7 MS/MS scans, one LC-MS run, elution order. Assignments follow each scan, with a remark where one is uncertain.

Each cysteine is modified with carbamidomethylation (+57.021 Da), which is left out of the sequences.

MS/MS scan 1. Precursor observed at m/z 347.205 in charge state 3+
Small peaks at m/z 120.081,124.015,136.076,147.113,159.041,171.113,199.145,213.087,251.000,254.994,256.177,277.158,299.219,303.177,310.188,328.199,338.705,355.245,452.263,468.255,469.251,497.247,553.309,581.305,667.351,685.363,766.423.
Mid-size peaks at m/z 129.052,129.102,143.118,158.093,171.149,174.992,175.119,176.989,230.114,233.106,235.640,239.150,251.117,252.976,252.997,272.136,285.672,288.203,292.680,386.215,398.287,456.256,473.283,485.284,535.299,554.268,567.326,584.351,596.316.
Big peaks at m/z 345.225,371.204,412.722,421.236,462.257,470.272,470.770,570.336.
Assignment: RVDVAVPQR [65%] or another sequence or form [35%]
Fragment ions:
b2-NH3(2+)	120.08
y1-NH3	158.09
y1	175.12
b4(2+)	235.64
b2-NH3	239.15
b2	256.18
y5-NH3(2+)	277.16
y5(2+)	285.67
y2	303.18
b3	371.20
b4-H2O	452.26
b4	470.27
y5-NH3	553.31
y5	570.34
y7-H2O	766.42

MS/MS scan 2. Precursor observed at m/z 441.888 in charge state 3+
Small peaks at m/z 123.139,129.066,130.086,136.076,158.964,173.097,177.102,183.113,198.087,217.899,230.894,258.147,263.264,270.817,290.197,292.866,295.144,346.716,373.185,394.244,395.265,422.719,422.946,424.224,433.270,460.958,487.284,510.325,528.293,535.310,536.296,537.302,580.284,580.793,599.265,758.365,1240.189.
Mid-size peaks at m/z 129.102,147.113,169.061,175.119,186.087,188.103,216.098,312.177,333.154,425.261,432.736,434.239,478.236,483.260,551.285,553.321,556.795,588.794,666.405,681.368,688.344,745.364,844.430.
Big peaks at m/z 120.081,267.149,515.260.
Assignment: FFGQVGHEM[Oxidation]KK [98%]
Mods: oxidation on M9
Backbone bonds with an ion: 7 of 10
Fragment ions:
immonium F	120.08
y1-H2O	129.10
y1-NH3	130.09
y1	147.11
GQ internal	186.09
a2	267.15
b2	295.14
FGQ internal	333.15
y6(2+)	373.19
y7(2+)	422.72
y8-NH3(2+)	478.24
y9-CH4SO(2+)	483.26
y4-CH4SO	487.28
y9(2+)	515.26
y4	551.29
y10-CH4SO(2+)	556.80
y10-NH3(2+)	580.28
y10(2+)	588.79
y6-CH4SO	681.37
y5	688.34
y6	745.36
y7	844.43

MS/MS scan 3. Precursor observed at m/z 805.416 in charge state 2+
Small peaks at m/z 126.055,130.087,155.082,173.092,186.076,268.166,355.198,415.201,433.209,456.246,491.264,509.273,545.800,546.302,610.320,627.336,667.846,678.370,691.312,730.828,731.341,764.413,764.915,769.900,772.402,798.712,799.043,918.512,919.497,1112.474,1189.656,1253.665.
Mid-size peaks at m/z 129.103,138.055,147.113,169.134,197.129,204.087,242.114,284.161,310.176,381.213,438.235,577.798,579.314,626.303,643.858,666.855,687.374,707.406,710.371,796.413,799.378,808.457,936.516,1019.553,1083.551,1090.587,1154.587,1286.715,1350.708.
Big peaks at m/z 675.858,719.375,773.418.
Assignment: unassigned

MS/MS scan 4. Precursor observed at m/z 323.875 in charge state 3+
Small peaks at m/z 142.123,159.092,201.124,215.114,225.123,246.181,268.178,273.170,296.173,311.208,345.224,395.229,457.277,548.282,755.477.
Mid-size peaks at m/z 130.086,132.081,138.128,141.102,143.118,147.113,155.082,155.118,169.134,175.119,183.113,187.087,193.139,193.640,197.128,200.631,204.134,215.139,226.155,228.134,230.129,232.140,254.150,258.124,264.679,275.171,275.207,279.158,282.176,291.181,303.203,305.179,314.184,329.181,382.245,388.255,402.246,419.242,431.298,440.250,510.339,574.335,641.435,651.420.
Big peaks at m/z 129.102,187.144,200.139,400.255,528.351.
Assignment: not identified

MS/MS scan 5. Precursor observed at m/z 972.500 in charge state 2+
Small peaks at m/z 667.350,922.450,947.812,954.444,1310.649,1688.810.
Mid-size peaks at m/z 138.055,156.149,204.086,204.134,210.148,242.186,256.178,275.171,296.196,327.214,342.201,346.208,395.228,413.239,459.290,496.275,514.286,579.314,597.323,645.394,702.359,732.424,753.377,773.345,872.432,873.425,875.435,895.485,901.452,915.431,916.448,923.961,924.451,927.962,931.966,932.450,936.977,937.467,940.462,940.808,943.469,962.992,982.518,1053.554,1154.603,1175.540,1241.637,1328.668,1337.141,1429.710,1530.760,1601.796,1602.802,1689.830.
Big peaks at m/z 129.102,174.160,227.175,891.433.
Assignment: not identified

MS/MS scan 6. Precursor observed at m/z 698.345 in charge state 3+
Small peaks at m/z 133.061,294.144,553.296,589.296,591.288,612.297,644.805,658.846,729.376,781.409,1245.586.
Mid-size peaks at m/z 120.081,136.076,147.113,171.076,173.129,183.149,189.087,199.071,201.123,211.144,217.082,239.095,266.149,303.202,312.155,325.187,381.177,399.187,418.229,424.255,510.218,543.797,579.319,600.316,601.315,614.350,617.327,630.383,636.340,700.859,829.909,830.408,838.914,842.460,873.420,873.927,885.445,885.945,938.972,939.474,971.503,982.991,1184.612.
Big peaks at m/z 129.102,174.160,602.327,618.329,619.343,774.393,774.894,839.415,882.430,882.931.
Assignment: ESLSEFENAGRQDLVDGVK [99%]
Mods: none
Backbone bonds with an ion: 12 of 18
Fragment ions:
immonium F	120.08
y1-H2O	129.10
y1	147.11
a2	189.09
b2-H2O	199.07
b2	217.08
y3	303.20
b3-H2O	312.16
b4-H2O	399.19
y4	418.23
y10(2+)	543.80
y11(2+)	579.32
y6	630.38
y12(2+)	636.34
y13(2+)	700.86
y14(2+)	774.39
y14(2+) iso1	774.89
y15-H2O(2+)	829.91
y15-NH3(2+)	830.41
y15(2+)	838.91
y15(2+) iso1	839.42
y16-H2O(2+)	873.42
y16-H2O(2+) iso1	873.93
y16(2+)	882.43
y16(2+) iso1	882.93
y17(2+)	938.97

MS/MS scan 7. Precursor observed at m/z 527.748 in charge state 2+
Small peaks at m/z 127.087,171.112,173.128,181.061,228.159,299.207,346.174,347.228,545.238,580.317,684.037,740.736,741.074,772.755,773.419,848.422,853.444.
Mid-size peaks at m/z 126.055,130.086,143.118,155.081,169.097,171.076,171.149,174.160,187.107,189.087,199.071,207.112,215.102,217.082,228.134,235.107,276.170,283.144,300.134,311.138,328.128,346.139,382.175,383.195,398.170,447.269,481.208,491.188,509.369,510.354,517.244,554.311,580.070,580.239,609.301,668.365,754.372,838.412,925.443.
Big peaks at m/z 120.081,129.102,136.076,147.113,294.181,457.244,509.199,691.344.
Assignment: ESFYAYFK [95%]
Mods: none
Backbone bonds with an ion: 6 of 7
Fragment ions:
immonium F	120.08
y1-H2O	129.10
y1-NH3	130.09
immonium Y	136.08
y1	147.11
a2	189.09
b2-H2O	199.07
SF-CO internal	207.11
b2	217.08
SF internal	235.11
y2-H2O	276.17
FY-CO internal	283.14
y2	294.18
FY internal	311.14
b3-H2O	346.14
y5(2+)	346.17
FYA internal	382.18
SFY internal	398.17
y3	457.24
b4-H2O	509.20
FYAY internal	545.24
b5-H2O	580.24
y5	691.34
y6	838.41
y7	925.44

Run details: Proteins carried in extracellular vesicles of the probiotic Lactiplantibacillus plantarum PCM 2675 were identified by shotgun proteomics. Vesicles were isolated from cells grown on MRS agar, and two biological replicates were analysed; there is no comparison group in this dataset. EVs from cells on MRS agar by differential centrifugation; 20 µg protein in SDS Tris buffer, sonicated, TCA precipitated, Trypsin/Lys-C digested; nanoLC (UltiMate 3000) with Q Exactive HF, data-dependent MS/MS. Recorded for this sample: organism: Lactiplantibacillus plantarum; strain: PCM 2675; material: extracellular vesicles; medium: MRS agar. Proteolysis: trypsin. Instrument: Q Exactive HF.